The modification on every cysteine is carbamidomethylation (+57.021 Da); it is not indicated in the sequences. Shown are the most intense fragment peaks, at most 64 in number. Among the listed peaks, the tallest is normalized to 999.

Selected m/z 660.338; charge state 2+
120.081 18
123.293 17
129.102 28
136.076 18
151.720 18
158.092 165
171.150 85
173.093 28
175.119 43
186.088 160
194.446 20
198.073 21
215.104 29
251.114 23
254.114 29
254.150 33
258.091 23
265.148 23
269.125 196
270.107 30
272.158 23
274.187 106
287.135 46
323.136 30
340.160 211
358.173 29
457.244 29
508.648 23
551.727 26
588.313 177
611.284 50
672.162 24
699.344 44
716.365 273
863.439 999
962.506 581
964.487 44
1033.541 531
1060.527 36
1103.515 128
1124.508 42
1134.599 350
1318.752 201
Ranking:
1) NATAVFQGQEVR	near certain
Elemental formula: C56H90N18O19 | Explained intensity: 81% | Residues whose order the peaks leave open: N1-A2, G8-E10
Identified fragments: imm. F (120.081) | a2 (158.092) | internal AT (173.093) | y1 (175.119) | b2 (186.088) | internal TAV-H2O (254.150) | b3-H2O (269.125) | b3-NH3 (270.107) | internal TAV (272.158) | y2 (274.187) | b3 (287.135) | b4-H2O (340.160) | b4 (358.173) | b5 (457.244) | y5 (588.313) | y6-NH3 (699.344) | y6 (716.365) | y7 (863.439) | y8 (962.506) | y9 (1033.541) | y10 (1134.599)

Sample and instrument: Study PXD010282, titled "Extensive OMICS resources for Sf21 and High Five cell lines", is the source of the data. Species in the dataset: Spodoptera frugiperda and Trichoplusia ni. Conditions of this sample: strain: High Five; material: cells; extract: tryptic peptides, high pH reversed-phase prefractionated; method: MaxQuant Andromeda peak list, HCD FTMS. Digest: trypsin. Fragment m/z values are singly charged equivalents where a charge could be assigned, and as recorded otherwise.